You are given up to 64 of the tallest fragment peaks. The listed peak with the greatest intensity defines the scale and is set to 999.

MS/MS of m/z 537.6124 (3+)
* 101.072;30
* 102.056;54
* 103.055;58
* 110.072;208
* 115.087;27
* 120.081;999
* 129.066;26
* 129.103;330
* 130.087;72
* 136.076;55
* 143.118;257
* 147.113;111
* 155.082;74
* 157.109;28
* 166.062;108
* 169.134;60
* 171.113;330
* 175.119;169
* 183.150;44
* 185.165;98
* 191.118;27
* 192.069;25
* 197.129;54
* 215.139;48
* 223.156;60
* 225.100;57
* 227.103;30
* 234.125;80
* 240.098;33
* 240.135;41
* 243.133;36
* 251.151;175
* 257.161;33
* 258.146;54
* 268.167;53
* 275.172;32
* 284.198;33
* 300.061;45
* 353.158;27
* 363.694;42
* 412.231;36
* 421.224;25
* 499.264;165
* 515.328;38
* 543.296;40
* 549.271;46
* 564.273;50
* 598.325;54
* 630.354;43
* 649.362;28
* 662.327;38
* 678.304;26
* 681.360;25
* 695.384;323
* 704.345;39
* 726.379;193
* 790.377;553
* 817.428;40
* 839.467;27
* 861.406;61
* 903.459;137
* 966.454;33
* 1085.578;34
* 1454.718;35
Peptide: RMFENFRDVQLR
Confidence: very strong
Close rivals: none
Modified residues: none; Elemental formula: C70H111N23O19S; Theoretical neutral mass: 1609.8147 Da; Error: +0.4 ppm; Matched intensity: 26%; Cleavages seen: 6 of 11; From protein: UPF0342 protein YheA (yheA, O07542); Position in protein: 40-51
Fragment assignments: 175.119 = y1, 515.328 = y4, 630.354 = y5, 1454.718 = y11, 678.304 = b5, 662.327 = b10^2, 157.109 = y1-H2O, 499.264 = int RDVQ, 101.072 = imm(Q), 102.056 = imm(E), 120.081 = imm(F)

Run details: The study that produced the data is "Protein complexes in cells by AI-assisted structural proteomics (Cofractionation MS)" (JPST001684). The biological material was derived from Bacillus subtilis subsp. subtilis str. 168. Enzyme: trypsin. Recorded on Q Exactive.